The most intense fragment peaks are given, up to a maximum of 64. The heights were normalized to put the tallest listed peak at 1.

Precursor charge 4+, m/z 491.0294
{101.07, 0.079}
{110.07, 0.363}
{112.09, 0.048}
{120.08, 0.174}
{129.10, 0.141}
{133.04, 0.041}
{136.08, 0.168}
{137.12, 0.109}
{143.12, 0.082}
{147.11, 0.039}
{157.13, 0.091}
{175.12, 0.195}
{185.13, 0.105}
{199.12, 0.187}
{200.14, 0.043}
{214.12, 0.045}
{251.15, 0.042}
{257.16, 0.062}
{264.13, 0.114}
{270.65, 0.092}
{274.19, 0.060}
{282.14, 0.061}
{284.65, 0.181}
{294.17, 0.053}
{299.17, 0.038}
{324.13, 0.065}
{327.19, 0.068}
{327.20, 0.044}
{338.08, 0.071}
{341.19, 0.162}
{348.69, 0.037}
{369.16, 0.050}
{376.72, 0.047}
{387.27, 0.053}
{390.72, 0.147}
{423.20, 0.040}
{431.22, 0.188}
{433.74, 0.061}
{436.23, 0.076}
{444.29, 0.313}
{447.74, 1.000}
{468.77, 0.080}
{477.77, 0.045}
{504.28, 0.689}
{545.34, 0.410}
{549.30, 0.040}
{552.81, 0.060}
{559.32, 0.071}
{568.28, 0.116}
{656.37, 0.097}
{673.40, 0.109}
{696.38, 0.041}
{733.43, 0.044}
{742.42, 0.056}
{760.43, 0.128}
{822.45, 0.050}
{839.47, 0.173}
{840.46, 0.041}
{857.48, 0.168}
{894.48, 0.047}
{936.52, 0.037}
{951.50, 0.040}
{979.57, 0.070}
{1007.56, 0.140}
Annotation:
175.12,y1 +R
274.19,y2 +V
387.27,y3 +L
444.29,y4 +G
545.34,y5 +T
673.40,y6 +Q
760.43,y7 +S
857.48,y8 +P
477.77,y9 2+ +P
294.17,b2 +RH
431.22,b3 +H
568.28,b4 +H
284.65,b4 2+
341.19,b5 2+ +L
390.72,b6 2+ +V
894.48,b7 +N
447.74,b7 2+
1007.56,b8 +L
504.28,b8 2+
552.81,b9 2+ +P
257.16,y2-NH3
656.37,y6-NH3
742.42,y7-H2O
839.47,y8-H2O
840.46,y8-NH3
936.52,y9-H2O
468.77,y9-H2O 2+
979.57,a8
214.12,int. VN
251.15,int. HL
264.13,int. PPS-H2O
282.14,int. PPS
327.20,int. LVN
101.07,immonium Q
110.07,immonium H
112.09,immonium R-NH3
Possible sequences:
1) RHHHLVNLPPSQTGLVR | 0.99
Modified residues: none; Elemental formula: C86H141N31O22; Calculated monoisotopic mass: 1960.0867 Da; Error: +0.9 ppm; Cleavages seen: 15 of 16; Precursor neutral mass: 1960.088 Da

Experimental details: Organism(s): Homo sapiens. Recorded for this sample: strain: HEK293; material: cells; method: SILAC labelling; fraction: 14. Enzyme used for proteolysis: trypsin. The method of fragmentation was HCD.